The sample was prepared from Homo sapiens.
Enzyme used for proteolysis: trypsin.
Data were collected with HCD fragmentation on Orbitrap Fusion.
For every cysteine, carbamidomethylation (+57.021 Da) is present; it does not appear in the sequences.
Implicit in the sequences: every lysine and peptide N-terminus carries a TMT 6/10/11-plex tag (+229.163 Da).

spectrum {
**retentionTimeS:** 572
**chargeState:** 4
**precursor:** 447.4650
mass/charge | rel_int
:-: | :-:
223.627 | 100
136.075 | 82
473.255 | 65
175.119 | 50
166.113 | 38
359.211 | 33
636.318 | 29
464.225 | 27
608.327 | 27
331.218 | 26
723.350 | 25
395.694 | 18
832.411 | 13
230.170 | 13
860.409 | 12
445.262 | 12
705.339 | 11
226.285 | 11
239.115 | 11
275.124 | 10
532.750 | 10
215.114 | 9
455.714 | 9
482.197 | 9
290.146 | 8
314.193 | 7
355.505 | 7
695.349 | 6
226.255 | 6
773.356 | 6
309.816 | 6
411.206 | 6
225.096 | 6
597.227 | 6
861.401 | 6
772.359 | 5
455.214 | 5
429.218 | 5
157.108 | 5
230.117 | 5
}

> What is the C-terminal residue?
R, that is, arginine.

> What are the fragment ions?
136.075 immonium Y, 157.108 y1-H2O, 166.113 y2²⁺, 175.119 y1, 215.114 y3-NH3²⁺, 223.627 y3²⁺, 225.096 SH internal, 230.170 tag ion, 239.115 HT internal, 275.124 HH internal, 309.816 y7³⁺, 314.193 y2-NH3, 331.218 y2, 355.505 y8³⁺, 359.211 b1, 395.694 y6²⁺, 429.218 y3-NH3, 445.262 a2, 455.214 y7-H2O²⁺, 455.714 y7-NH3²⁺, 464.225 y7²⁺, 473.255 b2, 482.197 HTQD internal, 532.750 y8²⁺, 608.327 a3, 636.318 b3, 705.339 b4-H2O, 723.350 b4, 773.356 y6-NH3, 832.411 a5, 860.409 b5

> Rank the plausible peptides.
ENYSHHTQDDRR
Confidence: 99%

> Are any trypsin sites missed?
It contains 1, located after R11.

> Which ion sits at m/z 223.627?
Peak at m/z 223.627, assigned y3²⁺: the last 3 residues (DRR), charge 2+.

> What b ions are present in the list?
b1, b2, b3, b4 and b5.

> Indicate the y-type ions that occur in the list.
y1, y2, y3, y6, y7 and y8.